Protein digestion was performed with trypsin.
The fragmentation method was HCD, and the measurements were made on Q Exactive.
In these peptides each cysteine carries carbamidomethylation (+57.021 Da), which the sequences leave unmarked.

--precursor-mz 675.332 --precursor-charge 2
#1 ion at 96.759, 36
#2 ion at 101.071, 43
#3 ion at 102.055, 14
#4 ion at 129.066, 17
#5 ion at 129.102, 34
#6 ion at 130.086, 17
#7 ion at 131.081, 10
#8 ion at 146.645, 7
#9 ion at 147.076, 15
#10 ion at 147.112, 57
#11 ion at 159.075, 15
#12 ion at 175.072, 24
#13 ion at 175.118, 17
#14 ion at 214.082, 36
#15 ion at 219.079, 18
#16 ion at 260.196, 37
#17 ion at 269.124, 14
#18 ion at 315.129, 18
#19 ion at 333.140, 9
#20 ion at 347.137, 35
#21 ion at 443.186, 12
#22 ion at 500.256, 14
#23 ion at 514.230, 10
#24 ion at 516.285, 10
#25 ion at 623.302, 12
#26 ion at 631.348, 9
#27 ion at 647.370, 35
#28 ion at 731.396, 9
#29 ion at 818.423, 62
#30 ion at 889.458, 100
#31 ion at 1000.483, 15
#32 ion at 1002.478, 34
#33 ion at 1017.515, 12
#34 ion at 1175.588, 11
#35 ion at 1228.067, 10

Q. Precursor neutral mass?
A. 1348.649 Da = 2 × (m/z − 1.00728).

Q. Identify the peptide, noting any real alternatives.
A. SSGTQASNEDIIK
Certainty: high, 99%
Other contenders: none

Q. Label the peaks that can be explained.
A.
| m/z | ion |
|---|---|
| 147.112 | y1 |
| 260.196 | y2 |
| 731.396 | y6 |
| 818.423 | y7 |
| 889.458 | y8 |
| 1017.515 | y9 |
| 1175.588 | y11 |
| 175.072 | b2 |
| 333.140 | b4 |
| 129.102 | y1-H2O |
| 130.086 | y1-NH3 |
| 1000.483 | y9-NH3 |
| 500.256 | y9-H2O^2+ |
| 623.302 | y12-NH3^2+ |
| 214.082 | b3-H2O |
| 315.129 | b4-H2O |
| 443.186 | b5-H2O |
| 514.230 | b6-H2O |
| 147.076 | a2 |
| 131.081 | internal GT-CO |
| 159.075 | internal GT |
| 101.071 | imm(Q) |
| 102.055 | imm(E) |

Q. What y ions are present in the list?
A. y1, y2, y6, y7, y8, y9 and y11.

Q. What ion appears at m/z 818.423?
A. m/z 818.423 corresponds to y7, i.e. the last 7 residues (SNEDIIK), charge 1+.

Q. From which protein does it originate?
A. Mitochondrial proton/calcium exchanger protein (TRIADDRAFT_60795, B3S8Z2, Trichoplax adhaerens), residues 338 to 350.